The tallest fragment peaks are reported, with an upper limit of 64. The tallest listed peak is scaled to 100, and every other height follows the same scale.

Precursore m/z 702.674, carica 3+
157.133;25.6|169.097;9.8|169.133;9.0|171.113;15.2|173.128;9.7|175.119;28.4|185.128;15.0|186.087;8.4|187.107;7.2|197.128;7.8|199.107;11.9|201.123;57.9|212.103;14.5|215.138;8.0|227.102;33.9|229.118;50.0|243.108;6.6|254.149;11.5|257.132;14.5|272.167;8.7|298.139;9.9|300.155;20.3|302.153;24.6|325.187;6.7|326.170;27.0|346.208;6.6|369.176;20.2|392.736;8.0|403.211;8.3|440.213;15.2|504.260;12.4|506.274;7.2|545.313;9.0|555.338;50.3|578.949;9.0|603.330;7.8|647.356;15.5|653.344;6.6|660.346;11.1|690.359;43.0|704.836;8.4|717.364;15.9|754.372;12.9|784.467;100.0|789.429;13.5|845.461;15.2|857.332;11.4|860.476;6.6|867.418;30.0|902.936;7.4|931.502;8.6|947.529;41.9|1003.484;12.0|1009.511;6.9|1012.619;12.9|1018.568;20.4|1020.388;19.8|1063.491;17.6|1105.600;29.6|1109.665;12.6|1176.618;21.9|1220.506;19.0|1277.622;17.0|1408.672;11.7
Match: GLMAPEVMTLCDKGNTQAAR (99%)
Mods: none
Monoisotopic mass: 2105.0068 Da
Intensity explained: 19%
Cleavages seen: 11 of 19
Protein: Isobutyryl-CoA dehydrogenase (SPO0693, Q5LVK7)
Residues: 139-158
Protein's organism: Ruegeria pomeroyi
Precursor neutral mass: 2105.000 Da
Order taken from the database: G1-L2, P5-E6, T9-L10, C11-D12, N15-A19
Fragment annotation: y1 at 175.119, y6 at 660.346, y7 at 717.364, y8 at 845.461, y10 at 1063.491, y12 at 1277.622, y13 at 1408.672, y13^2 at 704.836, y14^2 at 754.372, y16^2 at 867.418, y17^2 at 902.936, b2 at 171.113, b3 at 302.153

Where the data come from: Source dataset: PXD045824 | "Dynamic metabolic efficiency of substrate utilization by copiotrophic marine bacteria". Species listed for the study: Alteromonas macleodii and Ruegeria pomeroyi DSS-3. Conditions of this sample: strain: DSS-3; material: cells; medium: acetate. Proteolysis was carried out with trypsin. Run on Orbitrap Fusion.